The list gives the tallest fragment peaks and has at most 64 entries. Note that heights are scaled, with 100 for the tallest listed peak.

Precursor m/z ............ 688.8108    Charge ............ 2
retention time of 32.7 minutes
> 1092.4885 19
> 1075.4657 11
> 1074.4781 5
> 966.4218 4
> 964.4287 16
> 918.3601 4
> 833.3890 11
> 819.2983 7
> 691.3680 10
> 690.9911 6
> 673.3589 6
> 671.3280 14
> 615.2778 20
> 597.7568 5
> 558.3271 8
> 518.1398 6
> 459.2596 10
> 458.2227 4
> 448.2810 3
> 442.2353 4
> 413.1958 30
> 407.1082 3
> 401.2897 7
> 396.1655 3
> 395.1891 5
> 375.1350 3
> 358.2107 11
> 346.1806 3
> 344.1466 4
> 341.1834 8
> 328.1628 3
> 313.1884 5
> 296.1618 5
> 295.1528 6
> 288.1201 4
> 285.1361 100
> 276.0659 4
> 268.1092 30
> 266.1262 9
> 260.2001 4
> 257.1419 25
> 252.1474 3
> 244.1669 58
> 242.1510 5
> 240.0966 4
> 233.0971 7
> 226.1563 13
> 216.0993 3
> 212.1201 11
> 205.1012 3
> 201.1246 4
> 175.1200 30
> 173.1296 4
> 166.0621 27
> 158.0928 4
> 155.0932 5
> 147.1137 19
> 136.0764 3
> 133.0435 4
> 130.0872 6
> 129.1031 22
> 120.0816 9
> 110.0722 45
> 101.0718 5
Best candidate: FHQMC[Carbamidomethyl]DVTNPK
Match confidence: almost certain, 99%
Alternatives: none
Modifications: carbamidomethylation on C5; Chemical formula: C58H89N17O18S2; Calculated monoisotopic mass: 1375.6013 Da; Precursor error: +4.2 ppm; Matched intensity: 69%; Bond coverage: 10 of 10; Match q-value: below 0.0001; Protein: ATP-dependent permease (ADP1, A0A1D8PT53); Species: Candida albicans; Residues whose order the peaks leave open: none
Assigned peaks:
101.07 immonium Q
110.07 immonium H
120.08 immonium F
129.10 y(1)-18
130.09 y(1)-17
133.04 immonium C(cam)
147.11 y(1)
173.13 int(VT-28)
201.12 int(VT)
216.10 int(TN)
226.16 y(2)-18
244.17 y(2)
257.14 a(2)
266.13 int(HQ)
276.07 int(C[Carbamidomethyl]D)
285.14 b(2)
341.18 y(3)-17
358.21 y(3)
375.14 int(C[Carbamidomethyl]DV)
395.19 b(3)-18
396.17 b(3)-17
407.11 int(MC[Carbamidomethyl]D)
413.20 b(3)
442.24 y(4)-17
459.26 y(4)
558.33 y(5)
615.28 y(10)^2
673.36 y(6)
819.30 b(6)
833.39 y(7)
918.36 b(7)
964.43 y(8)
1074.48 y(9)-18
1075.47 y(9)-17
1092.49 y(9)

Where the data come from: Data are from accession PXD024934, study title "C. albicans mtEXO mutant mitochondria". Sample: Candida albicans. Sample conditions: material: isolated mitochondria; extract: FASP trypsin digest. Proteolysis: trypsin. Mass spectrometer LTQ Orbitrap Elite, fragmentation HCD.